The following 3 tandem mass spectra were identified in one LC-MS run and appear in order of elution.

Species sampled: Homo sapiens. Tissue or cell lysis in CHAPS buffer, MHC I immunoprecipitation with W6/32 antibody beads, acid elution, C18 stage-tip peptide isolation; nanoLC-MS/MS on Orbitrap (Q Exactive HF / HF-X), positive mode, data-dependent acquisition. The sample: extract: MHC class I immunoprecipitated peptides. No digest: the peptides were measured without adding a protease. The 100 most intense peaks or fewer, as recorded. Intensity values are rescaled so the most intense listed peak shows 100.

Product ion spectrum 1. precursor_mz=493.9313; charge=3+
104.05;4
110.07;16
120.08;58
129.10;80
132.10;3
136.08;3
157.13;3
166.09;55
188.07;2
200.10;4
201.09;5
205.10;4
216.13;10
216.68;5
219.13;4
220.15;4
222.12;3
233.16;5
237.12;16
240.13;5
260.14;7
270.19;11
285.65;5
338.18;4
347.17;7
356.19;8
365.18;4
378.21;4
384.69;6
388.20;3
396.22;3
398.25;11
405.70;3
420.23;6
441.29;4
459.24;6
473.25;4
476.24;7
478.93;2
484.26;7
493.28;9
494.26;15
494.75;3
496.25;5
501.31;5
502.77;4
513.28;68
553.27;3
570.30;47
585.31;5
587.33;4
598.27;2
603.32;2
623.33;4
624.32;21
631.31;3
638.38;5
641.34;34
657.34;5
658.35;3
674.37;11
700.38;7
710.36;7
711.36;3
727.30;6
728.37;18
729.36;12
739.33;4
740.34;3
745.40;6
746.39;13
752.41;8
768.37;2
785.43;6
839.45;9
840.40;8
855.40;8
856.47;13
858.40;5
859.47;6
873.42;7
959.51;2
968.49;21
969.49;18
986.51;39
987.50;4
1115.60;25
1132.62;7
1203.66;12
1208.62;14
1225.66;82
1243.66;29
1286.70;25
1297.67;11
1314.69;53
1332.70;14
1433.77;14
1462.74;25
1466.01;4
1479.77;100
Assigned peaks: 104.05 [Imm-M], 120.08 [Imm-F], 166.09 [y1], 200.10 [int QA], 216.13 [int SK], 237.12 [y2], 260.14 [int KM], 270.19 [b2], 285.65 [b5(2+)], 347.17 [y3-H2O], 365.18 [y3], 388.20 [int MKQ], 398.25 [b3], 420.23 [y7(2+)], 459.24 [int MKQA], 484.26 [y9(2+)], 496.25 [b4-NH3], 513.28 [b4], 553.27 [b5-NH3], 570.30 [b5], 623.33 [b6-H2O], 624.32 [y5], 641.34 [b6], 700.38 [a7], 710.36 [b7-H2O], 711.36 [b7-H2O M+1], 728.37 [b7], 752.41 [y6], 839.45 [y7], 856.47 [b8], 959.51 [a9], 987.50 [b9], 1115.60 [b10], 1225.66 [b11-H2O], 1243.66 [b11], 1286.70 [a12], 1297.67 [b12-NH3], 1314.69 [b12], 1479.77 [parent]
Ranking: {"RLQDGASKMKQAF": 0.99}

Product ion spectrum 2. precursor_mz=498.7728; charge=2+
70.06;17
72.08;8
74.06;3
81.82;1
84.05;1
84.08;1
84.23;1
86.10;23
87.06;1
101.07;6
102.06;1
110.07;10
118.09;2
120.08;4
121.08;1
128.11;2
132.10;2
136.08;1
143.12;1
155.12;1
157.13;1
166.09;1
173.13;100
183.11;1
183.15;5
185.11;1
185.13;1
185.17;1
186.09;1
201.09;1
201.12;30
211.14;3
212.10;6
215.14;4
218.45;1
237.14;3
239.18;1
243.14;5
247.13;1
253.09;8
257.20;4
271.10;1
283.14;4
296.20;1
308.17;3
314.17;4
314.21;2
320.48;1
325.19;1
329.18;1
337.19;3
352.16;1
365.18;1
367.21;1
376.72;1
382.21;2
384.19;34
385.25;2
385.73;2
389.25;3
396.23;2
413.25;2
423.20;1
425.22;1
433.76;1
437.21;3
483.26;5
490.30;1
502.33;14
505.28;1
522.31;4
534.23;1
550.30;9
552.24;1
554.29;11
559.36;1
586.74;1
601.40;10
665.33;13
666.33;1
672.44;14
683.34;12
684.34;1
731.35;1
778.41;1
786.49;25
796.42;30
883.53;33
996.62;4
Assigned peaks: 72.08 [Imm-V], 74.06 [a1], 84.05 [Imm-E-H2O], 86.10 [Imm-L/I], 102.06 [Imm-E], 110.07 [Imm-H], 132.10 [y1], 173.13 [a2], 183.11 [b2-H2O], 201.09 [int EA], 201.12 [b2], 215.14 [int LE-CO], 237.14 [int VH], 243.14 [int LE], 247.13 [y2], 253.09 [int HD], 296.20 [b3-H2O], 308.17 [int AVH], 314.17 [int LEA], 314.21 [b3], 352.16 [int VHD], 384.19 [y3], 423.20 [int AVHD], 437.21 [int EAVH], 483.26 [y4], 554.29 [y5], 665.33 [y6-H2O], 666.33 [y6-H2O M+1], 683.34 [y6], 684.34 [y6 M+1], 778.41 [y7-H2O], 796.42 [y7]
Ranking: {"TVLEAVHDL": 0.99}
Another precursor seems to contribute: LPNAVITRI [z=2] - 211.14 [b2], 325.19 [b3], 389.25 [y3], 396.23 [b4], 502.33 [y4], 601.40 [y5], 672.44 [y6], 786.49 [y7], 883.53 [y8]

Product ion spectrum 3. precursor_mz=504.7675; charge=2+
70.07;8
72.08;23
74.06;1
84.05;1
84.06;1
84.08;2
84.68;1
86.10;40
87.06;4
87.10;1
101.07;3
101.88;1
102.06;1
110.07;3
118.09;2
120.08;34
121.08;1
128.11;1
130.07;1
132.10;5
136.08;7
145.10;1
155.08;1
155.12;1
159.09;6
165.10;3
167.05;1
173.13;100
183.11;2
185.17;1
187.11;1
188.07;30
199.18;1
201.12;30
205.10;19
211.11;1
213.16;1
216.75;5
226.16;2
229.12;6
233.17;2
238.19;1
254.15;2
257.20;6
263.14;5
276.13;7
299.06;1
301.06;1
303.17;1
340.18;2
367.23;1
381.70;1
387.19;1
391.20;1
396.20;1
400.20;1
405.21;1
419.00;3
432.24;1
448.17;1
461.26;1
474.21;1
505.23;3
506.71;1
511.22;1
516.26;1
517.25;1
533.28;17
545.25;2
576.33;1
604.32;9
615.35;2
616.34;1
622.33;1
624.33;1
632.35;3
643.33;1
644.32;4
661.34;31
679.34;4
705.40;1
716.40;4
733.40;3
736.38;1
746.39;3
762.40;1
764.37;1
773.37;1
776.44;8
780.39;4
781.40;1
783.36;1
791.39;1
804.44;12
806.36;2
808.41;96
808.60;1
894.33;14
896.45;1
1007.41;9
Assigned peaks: 74.06 [Imm-T], 84.05 [Imm-Q-NH3], 86.10 [Imm-L/I], 87.10 [Imm-L/I M+1], 101.07 [Imm-Q], 120.08 [Imm-F], 121.08 [Imm-F M+1], 159.09 [Imm-W], 173.13 [a2], 183.11 [b2-H2O], 201.12 [b2], 205.10 [y1], 276.13 [y2], 396.20 [y6-NH3(2+)], 432.24 [int FQR], 516.26 [y4-NH3], 533.28 [y4], 632.35 [b5], 643.33 [y5-H2O], 644.32 [y5-NH3], 661.34 [y5], 733.40 [b6], 776.44 [a7], 791.39 [y6-NH3], 804.44 [b7], 808.41 [y6]
Ranking: {"SLFQRTAW": 0.95}